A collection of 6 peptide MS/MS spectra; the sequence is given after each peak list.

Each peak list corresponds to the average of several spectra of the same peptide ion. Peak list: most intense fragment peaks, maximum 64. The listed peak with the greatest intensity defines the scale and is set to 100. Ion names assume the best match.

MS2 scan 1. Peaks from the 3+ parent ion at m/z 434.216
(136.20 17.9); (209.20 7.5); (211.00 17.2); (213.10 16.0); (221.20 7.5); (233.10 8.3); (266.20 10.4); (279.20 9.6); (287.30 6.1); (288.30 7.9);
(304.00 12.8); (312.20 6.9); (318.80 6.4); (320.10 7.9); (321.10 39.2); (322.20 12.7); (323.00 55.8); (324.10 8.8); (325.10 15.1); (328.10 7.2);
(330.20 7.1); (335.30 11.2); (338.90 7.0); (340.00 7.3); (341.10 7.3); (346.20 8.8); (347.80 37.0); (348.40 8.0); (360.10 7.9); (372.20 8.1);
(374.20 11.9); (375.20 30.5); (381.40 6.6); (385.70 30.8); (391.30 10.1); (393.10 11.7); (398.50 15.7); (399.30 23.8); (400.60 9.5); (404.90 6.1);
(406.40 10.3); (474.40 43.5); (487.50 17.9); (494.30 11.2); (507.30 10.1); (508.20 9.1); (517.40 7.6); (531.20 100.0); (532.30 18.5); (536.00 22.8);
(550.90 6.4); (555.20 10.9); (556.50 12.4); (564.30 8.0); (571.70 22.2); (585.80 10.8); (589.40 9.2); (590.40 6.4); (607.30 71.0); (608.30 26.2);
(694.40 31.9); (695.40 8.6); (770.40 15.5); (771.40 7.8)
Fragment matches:
288.30	y2+ +LR
474.40	y3+ +W
531.20	y4+ +G
266.20	y4++
694.40	y5+ +Y
347.80	y5++
550.90	y9++
607.30	b6+
770.40	b7+ +Y
385.70	b7++
507.30	b9++ +GW
136.20	immonium Y
532.30	y4+ isotope
608.30	b6+ isotope
695.40	y5+ isotope
771.40	b7+ isotope
Putative peptide: ISGDYAYGWLR - 99%
Protein: Peptide chain release factor RF2 (prfB, P07012) | Protein's organism: Escherichia coli | Order not shown by the fragments: I1-S2, G3-A6, L10-R11

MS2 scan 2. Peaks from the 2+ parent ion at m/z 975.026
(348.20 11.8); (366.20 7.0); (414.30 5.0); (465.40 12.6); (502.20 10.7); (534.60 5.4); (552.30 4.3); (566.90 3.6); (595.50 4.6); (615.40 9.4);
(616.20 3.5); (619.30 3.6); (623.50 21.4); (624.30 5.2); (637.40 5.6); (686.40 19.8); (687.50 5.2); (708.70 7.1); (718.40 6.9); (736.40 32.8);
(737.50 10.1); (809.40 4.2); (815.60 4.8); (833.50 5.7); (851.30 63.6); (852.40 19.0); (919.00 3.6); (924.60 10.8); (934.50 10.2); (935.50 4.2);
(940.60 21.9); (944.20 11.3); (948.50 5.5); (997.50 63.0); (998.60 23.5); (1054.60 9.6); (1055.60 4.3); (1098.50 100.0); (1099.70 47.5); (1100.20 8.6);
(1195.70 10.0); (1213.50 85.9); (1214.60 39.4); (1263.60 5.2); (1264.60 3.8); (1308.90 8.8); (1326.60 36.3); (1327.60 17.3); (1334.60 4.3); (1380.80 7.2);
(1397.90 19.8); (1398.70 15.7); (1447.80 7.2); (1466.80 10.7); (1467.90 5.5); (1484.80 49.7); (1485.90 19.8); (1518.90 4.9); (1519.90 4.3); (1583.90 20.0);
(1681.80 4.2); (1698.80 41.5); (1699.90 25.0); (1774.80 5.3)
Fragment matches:
502.20	y5+
615.40	y6+ +L
686.40	y7+ +A
997.50	y10+ +PTL
1098.50	y11+ +T
1213.50	y12+ +D
1326.60	y13+ +L
1397.90	y14+ +A
1484.80	y15+ +S
1583.90	y16+ +V
1698.80	y17+ +D
366.20	b3+ +HLD
465.40	b4+ +V
552.30	b5+ +S
623.50	b6+ +A
736.40	b7+ +L
851.30	b8+ +D
1263.60	b12+
1334.60	b13+ +A
1447.80	b14+ +L
1518.90	b15+ +A
1774.80	b18+ +NAA
414.30	y4-NH3+
1195.70	y12-H2O+
1380.80	y14-NH3+
1466.80	y15-H2O+
1681.80	y17-NH3+
348.20	b3-H2O+
718.40	b7-H2O+
833.50	b8-H2O+
934.50	b9-H2O+
595.50	a6+
687.50	y7+ isotope
737.50	b7+ isotope
852.40	b8+ isotope
935.50	b9-H2O+ isotope
998.60	y10+ isotope
1099.70	y11+ isotope
1214.60	y12+ isotope
1264.60	b12+ isotope
1327.60	y13+ isotope
1485.90	y15+ isotope
1519.90	b15+ isotope
1699.90	y17+ isotope
Putative peptide: HLDVSALDTPTLALANAAR - 99%
Protein: Putative inorganic phosphate export protein YjbB (yjbB, P0AF43) | Protein's organism: Escherichia coli | Order not shown by the fragments: H1-L2, P10-L12, N16-A18

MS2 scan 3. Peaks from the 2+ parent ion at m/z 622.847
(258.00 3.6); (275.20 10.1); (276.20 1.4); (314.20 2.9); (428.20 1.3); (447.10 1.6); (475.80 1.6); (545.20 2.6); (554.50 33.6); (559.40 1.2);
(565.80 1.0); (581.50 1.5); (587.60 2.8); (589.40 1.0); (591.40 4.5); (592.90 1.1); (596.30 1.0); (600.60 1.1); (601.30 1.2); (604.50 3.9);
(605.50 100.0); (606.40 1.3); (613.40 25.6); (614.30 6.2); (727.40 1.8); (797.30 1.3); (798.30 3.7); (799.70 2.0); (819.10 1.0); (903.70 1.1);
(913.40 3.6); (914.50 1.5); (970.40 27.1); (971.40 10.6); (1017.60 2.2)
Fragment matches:
798.30	y8+
913.40	y9+ +D
970.40	y10+ +G
554.50	y11++ +H
275.20	b2+ +HH
545.20	y11-H2O++
258.00	b2-NH3+
314.20	b3-H2O+
613.40	prec-H2O++
914.50	y9+ isotope
971.40	y10+ isotope
Putative peptide: HHGDAVAIVVAR - 90%
Protein: Putative xanthine dehydrogenase molybdenum-binding subunit XdhA (xdhA, Q46799) | Protein's organism: Escherichia coli | Order not shown by the fragments: A5-R12

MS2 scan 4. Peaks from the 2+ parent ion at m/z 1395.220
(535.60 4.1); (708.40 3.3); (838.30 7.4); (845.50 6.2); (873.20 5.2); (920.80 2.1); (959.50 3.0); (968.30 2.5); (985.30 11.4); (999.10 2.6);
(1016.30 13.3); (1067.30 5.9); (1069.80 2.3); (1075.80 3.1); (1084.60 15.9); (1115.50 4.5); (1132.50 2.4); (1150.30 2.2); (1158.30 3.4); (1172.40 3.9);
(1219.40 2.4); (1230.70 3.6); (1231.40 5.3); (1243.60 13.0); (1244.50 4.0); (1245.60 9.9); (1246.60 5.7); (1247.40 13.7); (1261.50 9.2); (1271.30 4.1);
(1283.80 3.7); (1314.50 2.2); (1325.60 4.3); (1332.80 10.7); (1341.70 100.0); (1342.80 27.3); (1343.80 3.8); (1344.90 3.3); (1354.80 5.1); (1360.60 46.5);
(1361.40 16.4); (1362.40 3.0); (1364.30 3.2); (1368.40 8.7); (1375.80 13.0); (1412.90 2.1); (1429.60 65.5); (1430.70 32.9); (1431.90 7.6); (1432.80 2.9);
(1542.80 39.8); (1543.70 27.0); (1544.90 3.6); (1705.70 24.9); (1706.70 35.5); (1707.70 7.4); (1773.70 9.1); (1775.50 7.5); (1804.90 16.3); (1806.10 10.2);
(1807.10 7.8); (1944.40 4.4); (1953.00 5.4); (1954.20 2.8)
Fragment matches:
845.50	y9+
959.50	y11+ +GG
1016.30	y12+ +G
1115.50	y13+ +V
1172.40	y14+ +G
1429.60	y16+ +PC[+57.0215]
1542.80	y17+ +L
1705.70	y18+ +Y
1804.90	y19+ +V
838.30	b8+
985.30	b9+ +F
1084.60	b10+ +V
1247.40	b11+ +Y
1360.60	b12+ +L
1773.70	b16+
1314.50	y15-H2O+
708.40	b7-NH3+
968.30	b9-NH3+
1067.30	b10-NH3+
1219.40	a11+
1332.80	y15+ or a12+
1361.40	b12+ isotope
1430.70	y16+ isotope
1543.70	y17+ isotope
1806.10	y19+ isotope
Putative peptide: IVDADNPLFVYLPC[+57.0215]GVGGGPGGVAFGLK - 90%
Protein: D-serine dehydratase (dsdA, P00926) | Protein's organism: Escherichia coli | Order not shown by the fragments: I1-L8, P13-C14, P20-K28

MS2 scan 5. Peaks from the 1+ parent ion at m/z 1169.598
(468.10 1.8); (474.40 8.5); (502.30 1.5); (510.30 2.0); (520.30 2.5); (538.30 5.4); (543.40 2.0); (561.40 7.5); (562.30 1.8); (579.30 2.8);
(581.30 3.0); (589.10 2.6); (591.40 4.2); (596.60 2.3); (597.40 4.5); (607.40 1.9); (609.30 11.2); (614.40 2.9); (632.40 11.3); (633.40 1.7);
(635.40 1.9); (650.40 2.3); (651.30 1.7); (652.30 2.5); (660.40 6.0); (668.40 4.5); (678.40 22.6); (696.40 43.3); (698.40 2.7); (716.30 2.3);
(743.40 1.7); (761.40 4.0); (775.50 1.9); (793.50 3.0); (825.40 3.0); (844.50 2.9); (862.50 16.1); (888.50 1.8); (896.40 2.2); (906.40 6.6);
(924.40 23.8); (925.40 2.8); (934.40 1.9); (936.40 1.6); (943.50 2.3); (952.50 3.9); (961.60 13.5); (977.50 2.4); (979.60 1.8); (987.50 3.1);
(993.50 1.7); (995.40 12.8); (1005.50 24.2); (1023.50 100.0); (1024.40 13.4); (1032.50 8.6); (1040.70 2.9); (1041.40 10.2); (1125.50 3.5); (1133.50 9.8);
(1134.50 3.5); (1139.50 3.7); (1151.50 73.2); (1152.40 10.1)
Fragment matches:
474.40	y4+
561.40	y5+ +S
632.40	y6+ +A
862.50	y8+ +TE
961.60	y9+ +V
1032.50	y10+ +A
609.30	b6+
696.40	b7+ +S
924.40	b9+ +PM
1023.50	b10+ +V
520.30	b5-H2O+
678.40	b7-H2O+
1005.50	b10-H2O+
1151.50	prec-H2O+
562.30	y5+ isotope
633.40	y6+ isotope
925.40	b9+ isotope
1024.40	b10+ isotope
Putative peptide: HAVTEASPMVK - 99%
Protein: Small ribosomal subunit protein bS6 (rpsF, P02358) | Protein's organism: Escherichia coli | Order not shown by the fragments: T4-E5, P8-M9

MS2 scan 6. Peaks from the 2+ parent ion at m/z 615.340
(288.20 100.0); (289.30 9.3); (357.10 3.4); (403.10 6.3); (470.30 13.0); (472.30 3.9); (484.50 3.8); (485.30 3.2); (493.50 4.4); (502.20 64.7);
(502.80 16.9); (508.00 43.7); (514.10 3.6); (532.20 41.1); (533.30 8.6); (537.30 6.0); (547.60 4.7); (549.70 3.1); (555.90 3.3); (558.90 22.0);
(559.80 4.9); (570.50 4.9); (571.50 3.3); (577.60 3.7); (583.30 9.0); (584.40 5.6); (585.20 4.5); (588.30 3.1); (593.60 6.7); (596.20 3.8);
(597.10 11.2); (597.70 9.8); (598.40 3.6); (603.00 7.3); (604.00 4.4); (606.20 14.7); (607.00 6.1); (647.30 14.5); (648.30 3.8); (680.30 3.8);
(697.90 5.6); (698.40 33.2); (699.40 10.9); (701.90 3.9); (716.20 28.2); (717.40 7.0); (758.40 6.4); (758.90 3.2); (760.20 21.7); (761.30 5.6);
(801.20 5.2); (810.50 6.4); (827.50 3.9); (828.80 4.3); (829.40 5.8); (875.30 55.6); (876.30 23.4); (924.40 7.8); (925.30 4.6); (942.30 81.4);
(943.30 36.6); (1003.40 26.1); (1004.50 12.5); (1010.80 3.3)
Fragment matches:
288.20	y2+ +IR
403.10	y3+ +D
532.20	y4+ +E
647.30	y5+ +D
760.20	y6+ +L
875.30	y7+ +D
1003.40	y8+ +K
502.20	y8++
558.90	y9++ +L
470.30	b4+
583.30	b5+ +L
698.40	b6+ +D
827.50	b7+ +E
942.30	b8+ +D
514.10	y4-H2O+
680.30	b6-H2O+
810.50	b7-NH3+
924.40	b8-H2O+
606.20	prec-H2O++
533.30	y4+ isotope
648.30	y5+ isotope
699.40	b6+ isotope
761.30	y6+ isotope
876.30	y7+ isotope
943.30	b8+ isotope
1004.50	y8+ isotope
Putative peptide: ILKDLDEDIR - 99%
Protein: Hypoxanthine phosphoribosyltransferase (hpt, P0A9M2) | Protein's organism: Escherichia coli | Order not shown by the fragments: I9-R10

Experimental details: The sample analysed here came from Escherichia coli. Fragmentation mode: CID. Expect fragment mass errors of up to 0.5 m/z.